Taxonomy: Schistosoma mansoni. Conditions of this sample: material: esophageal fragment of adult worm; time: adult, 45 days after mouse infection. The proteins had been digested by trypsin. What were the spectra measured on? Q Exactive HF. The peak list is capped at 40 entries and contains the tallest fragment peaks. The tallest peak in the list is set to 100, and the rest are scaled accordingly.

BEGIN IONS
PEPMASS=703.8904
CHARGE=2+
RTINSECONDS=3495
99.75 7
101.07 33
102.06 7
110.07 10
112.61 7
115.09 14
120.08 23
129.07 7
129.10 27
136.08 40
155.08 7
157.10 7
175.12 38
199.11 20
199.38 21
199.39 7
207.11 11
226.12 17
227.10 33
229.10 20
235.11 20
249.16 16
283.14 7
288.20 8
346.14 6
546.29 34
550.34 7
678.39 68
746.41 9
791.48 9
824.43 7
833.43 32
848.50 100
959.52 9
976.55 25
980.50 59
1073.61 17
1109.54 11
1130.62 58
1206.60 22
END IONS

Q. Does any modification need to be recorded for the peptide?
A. No, none to report.

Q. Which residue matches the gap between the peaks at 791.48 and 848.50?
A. That is a gap of 57.02, so it matches glycine (G) (residue mass 57.02).

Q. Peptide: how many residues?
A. Length: 13 residues.

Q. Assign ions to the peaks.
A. 175.12 -> y1 | 550.34 -> y4 | 678.39 -> y6 | 791.48 -> y7 | 848.50 -> y8 | 976.55 -> y9 | 1073.61 -> y10 | 1130.62 -> y11 | 959.52 -> y9-NH3 | 249.16 -> a2 | 155.08 -> internal GP | 226.12 -> internal PQ | 283.14 -> internal GPQ | 101.07 -> imm(Q) | 136.08 -> imm(Y)

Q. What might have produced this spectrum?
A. IYGPQGIGALYVR
Match probability: 99%
Not ruled out: n/a
Apparently also in the isolation window: AGAPEFSSILEER [z=2] - 129.07 -> b2 | 546.29 -> y4 | 833.43 -> y7 | 980.50 -> y8 | 1109.54 -> y9 | 1206.60 -> y10